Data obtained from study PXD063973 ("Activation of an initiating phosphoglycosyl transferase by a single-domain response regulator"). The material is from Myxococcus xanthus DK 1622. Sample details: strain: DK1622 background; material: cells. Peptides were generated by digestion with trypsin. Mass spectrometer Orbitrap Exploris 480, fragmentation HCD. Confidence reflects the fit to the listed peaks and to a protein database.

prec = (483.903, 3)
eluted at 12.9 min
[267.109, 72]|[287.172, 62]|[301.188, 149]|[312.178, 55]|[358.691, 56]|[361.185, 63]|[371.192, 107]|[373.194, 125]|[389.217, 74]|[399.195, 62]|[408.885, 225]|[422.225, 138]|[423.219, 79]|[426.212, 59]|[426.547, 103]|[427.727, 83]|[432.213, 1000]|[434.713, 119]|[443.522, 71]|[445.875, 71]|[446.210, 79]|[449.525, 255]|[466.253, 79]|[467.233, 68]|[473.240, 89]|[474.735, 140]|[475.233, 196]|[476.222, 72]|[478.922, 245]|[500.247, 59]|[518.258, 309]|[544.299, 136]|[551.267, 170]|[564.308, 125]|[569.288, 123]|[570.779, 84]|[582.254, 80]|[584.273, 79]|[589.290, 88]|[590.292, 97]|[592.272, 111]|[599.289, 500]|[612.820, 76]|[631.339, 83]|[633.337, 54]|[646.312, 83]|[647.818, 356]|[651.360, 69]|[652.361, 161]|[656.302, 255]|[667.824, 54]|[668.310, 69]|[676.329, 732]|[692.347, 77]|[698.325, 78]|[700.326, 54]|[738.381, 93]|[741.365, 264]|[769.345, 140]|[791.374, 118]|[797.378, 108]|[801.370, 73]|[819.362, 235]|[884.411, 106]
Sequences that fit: {"SREPEGYIEGNAK": "90%"}
Molecular formula: C61H96N18O23
Bonds covered: 5 of 12
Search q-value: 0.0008
Protein match: Oxidoreductase, short chain dehydrogenase/reductase family (MXAN_3746, Q1D5Z5)
Protein's organism: Myxococcus xanthus
Neutral mass: 1448.687 Da
Residues whose order the peaks leave open: S1-E5, G10-K13
Fragment matches:
[267.109, 72] [?]|[287.172, 62] [?]|[301.188, 149] [?]|[312.178, 55] [?]|[358.691, 56] [?]|[361.185, 63] [?]|[371.192, 107] [?]|[373.194, 125] [?]|[389.217, 74] [y4]|[399.195, 62] [?]|[408.885, 225] [?]|[422.225, 138] [?]|[423.219, 79] [?]|[426.212, 59] [y8^2]|[426.547, 103] [?]|[427.727, 83] [?]|[432.213, 1000] [?]|[434.713, 119] [?]|[443.522, 71] [?]|[445.875, 71] [?]|[446.210, 79] [?]|[449.525, 255] [?]|[466.253, 79] [?]|[467.233, 68] [?]|[473.240, 89] [?]|[474.735, 140] [?]|[475.233, 196] [?]|[476.222, 72] [?]|[478.922, 245] [?]|[500.247, 59] [y5-H2O]|[518.258, 309] [y5]|[544.299, 136] [?]|[551.267, 170] [?]|[564.308, 125] [?]|[569.288, 123] [?]|[570.779, 84] [?]|[582.254, 80] [b5-NH3]|[584.273, 79] [?]|[589.290, 88] [?]|[590.292, 97] [?]|[592.272, 111] [?]|[599.289, 500] [b5]|[612.820, 76] [?]|[631.339, 83] [y6]|[633.337, 54] [?]|[646.312, 83] [?]|[647.818, 356] [?]|[651.360, 69] [?]|[652.361, 161] [?]|[656.302, 255] [b6]|[667.824, 54] [?]|[668.310, 69] [?]|[676.329, 732] [?]|[692.347, 77] [?]|[698.325, 78] [?]|[700.326, 54] [?]|[738.381, 93] [?]|[741.365, 264] [?]|[769.345, 140] [?]|[791.374, 118] [a7]|[797.378, 108] [?]|[801.370, 73] [?]|[819.362, 235] [b7]|[884.411, 106] [?]